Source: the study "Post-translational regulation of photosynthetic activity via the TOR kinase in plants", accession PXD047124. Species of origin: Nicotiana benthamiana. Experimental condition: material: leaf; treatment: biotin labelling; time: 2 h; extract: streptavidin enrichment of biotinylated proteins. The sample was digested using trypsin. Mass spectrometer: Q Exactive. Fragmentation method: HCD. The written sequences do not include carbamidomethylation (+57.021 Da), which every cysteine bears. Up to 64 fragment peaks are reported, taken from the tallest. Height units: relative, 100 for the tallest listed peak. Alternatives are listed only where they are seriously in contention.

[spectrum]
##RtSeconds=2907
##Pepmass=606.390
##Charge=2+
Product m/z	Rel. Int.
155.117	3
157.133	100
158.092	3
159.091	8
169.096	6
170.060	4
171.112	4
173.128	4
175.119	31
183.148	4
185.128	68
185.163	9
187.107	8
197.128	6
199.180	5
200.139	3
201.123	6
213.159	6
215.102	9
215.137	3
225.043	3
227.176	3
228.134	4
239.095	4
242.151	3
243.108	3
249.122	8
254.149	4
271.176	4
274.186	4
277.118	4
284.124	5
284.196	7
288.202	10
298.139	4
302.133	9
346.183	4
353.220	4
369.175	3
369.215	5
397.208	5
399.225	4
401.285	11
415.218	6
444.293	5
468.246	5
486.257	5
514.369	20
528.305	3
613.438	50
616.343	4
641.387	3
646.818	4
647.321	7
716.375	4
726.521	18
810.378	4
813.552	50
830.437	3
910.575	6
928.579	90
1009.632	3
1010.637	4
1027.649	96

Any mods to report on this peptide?
No modifications to list.

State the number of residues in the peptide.
11 residues in total.

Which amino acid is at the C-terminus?
R (arginine).

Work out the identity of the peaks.
- y1, 175.119
- y2, 288.202
- y3, 401.285
- y4, 514.369
- y5, 613.438
- y6, 726.521
- y7, 813.552
- y8, 928.579
- y9, 1027.649
- b2, 185.128
- b3, 284.196
- b4, 399.225
- b5, 486.257
- y1-NH3, 158.092
- y2-NH3, 271.176
- y8-H2O, 910.575
- y9-H2O, 1009.632
- b5-H2O, 468.246
- a2, 157.133
- internal-SI-CO, 173.128
- internal-IV-CO, 185.163
- internal-VD-CO, 187.107
- internal-IL-CO, 199.180
- internal-SI, 201.123
- internal-IV, 213.159
- internal-VD, 215.102
- internal-IL, 227.176
- internal-VDS-H2O, 284.124
- internal-VDS, 302.133
- internal-IVDS, 415.218
- y9-H2O+i, 1010.637

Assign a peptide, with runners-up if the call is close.
AIVDSIVILIR
Estimated probability: 99%

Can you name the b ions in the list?
b2, b3, b4 and b5.

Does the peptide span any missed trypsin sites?
No missed cleavages.

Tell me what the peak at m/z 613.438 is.
m/z 613.438 represents y5, namely the last 5 residues (VILIR), charge 1+.

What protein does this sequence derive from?
Coatomer subunit gamma (LOC104241872, A0A1U7Y8H2, Nicotiana sylvestris), residues 421 to 431 (not unique: other genes encoding it, 3).